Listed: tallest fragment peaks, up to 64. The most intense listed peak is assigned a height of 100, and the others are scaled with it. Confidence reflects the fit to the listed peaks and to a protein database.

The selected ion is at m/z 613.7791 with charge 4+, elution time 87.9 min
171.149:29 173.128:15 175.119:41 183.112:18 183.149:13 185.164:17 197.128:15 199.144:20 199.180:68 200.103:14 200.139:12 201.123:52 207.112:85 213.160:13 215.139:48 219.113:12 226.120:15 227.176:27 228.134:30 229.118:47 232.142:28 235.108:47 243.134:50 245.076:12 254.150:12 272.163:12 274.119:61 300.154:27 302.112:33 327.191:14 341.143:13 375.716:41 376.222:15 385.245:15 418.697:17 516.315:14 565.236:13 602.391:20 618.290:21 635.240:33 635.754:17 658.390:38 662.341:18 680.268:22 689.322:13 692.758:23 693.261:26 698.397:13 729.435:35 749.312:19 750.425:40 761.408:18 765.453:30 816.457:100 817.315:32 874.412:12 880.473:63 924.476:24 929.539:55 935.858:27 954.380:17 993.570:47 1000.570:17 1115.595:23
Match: LIIEIDEELDGEEHHDETC(cam)R (secure, 99%)
Mods: carbamidomethylation on C19; Formula: C101H158N28O41S; Calculated monoisotopic mass: 2451.0860 Da; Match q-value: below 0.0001; Protein's organism: Cupriavidus metallidurans; Observed mass: 2451.087 Da; Residues whose order the peaks leave open: I3-I5, D6-E8, G11-E13, E17-C19
Ion assignments: a(2) at 199.180, y(4)-H2O++ at 274.119, y(1) at 175.119, y(10)++ at 635.240, y(6) at 817.315, b(2) at 227.176, y(15)++ at 935.858, y(11)++ iso1 at 693.261, y(11)++ at 692.758, y(5) at 680.268, y(12)++ at 749.312, y(7) at 954.380, y(4) at 565.236

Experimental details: The sample analysed here came from Cupriavidus metallidurans CH34. Ultrasonication, ultracentrifugation into soluble and membrane fractions, SP3 digestion with trypsin/Lys-C, C18 cleanup; 180 min nanoLC gradient, Orbitrap Exploris 480 with FAIMS, label-free. The protease here was trypsin. Acquisition details: instrument Orbitrap Exploris 480, fragmentation HCD.